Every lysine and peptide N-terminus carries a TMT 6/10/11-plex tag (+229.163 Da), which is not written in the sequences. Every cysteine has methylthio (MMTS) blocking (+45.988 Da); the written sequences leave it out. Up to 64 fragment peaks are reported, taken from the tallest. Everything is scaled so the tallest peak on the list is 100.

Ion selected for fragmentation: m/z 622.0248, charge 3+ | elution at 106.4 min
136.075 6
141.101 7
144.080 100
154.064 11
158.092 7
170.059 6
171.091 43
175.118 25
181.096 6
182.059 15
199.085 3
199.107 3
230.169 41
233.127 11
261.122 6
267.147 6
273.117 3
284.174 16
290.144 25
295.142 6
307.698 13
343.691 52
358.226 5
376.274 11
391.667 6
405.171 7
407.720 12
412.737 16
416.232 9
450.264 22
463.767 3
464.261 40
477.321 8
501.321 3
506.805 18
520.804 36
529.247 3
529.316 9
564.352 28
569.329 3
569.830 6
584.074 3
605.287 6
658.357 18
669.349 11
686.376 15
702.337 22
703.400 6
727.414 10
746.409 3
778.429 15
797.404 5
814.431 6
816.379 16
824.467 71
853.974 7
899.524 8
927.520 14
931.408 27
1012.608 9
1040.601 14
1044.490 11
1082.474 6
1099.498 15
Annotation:
136.075: imm Y
230.169: whole tag
343.691: b4++
358.226: b1
376.274: y1
407.720: b5++
412.737: y5++
464.261: b6++
477.321: y2
520.804: b7++
564.352: y3
569.329: b8++
669.349: b4-NH3
686.376: b4
727.414: y4
797.404: b5-NH3
814.431: b5
824.467: y5
899.524: a6
927.520: b6
1012.608: a7
1040.601: b7
Putative IDs: {"QRGDQLIPYSTK": "99%"}
Modified residues: only the fixed ones; Calculated monoisotopic mass: 1863.0620 Da; Error: -5.0 ppm; Intensity explained: 43%; Backbone bonds with an ion: 9 of 11; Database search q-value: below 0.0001; Observed mass: 1863.053 Da; Stretches of unproven order: R2-D4

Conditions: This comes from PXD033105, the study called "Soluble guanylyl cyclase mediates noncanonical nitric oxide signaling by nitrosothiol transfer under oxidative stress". Species listed for the study: Mus musculus and Rattus norvegicus. Enzymatic digestion was performed using trypsin. For these measurements the instrument was Q Exactive HF.